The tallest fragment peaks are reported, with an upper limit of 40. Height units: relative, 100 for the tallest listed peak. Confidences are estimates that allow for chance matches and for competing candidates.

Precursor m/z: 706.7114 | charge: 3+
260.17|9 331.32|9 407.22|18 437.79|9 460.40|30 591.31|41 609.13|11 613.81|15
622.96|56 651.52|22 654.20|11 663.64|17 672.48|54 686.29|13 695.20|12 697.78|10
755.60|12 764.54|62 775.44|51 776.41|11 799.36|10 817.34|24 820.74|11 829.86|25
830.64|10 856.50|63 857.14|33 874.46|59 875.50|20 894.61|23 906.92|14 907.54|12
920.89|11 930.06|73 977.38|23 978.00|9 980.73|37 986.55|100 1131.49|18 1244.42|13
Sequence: ASFTPEALAENIVALMEALK
Posterior probability: 0.99
Modified residues: none
Theoretical neutral mass: 2117.1078 Da
Intensity explained: 84%
Bond coverage: 12 of 19
Precursor neutral mass: 2117.112 Da
Residues the ladder does not order: A1-S2, P5-L8, A9-N11, A14-L15
Assignments: 260.17: y2; 331.32: y3; 407.22: b4; 437.79: y8^2; 460.40: y4; 591.31: y5; 613.81: b12-H2O^2; 622.96: b12^2; 651.52: y12^2; 672.48: b13^2; 686.29: b7-H2O or y6-H2O; 755.60: b15-H2O^2; 764.54: b15^2; 775.44: y7; 776.41: y7 iso1; 817.34: b8; 829.86: b16^2; 856.50: y16^2; 874.46: y8; 875.50: y8 iso1; 894.61: b17^2; 906.92: y17^2; 920.89: b18-H2O^2; 930.06: b18^2; 978.00: b19-H2O^2 or b19-NH3^2; 980.73: y18^2; 986.55: b19^2; 1131.49: b11

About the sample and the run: The study's record names Bathymodiolus thermophilus and Bathymodiolus azoricus. Sample details: material: gill tissue. Digestion protease: trypsin. MS2 resolution: low (0.5 m/z tolerance).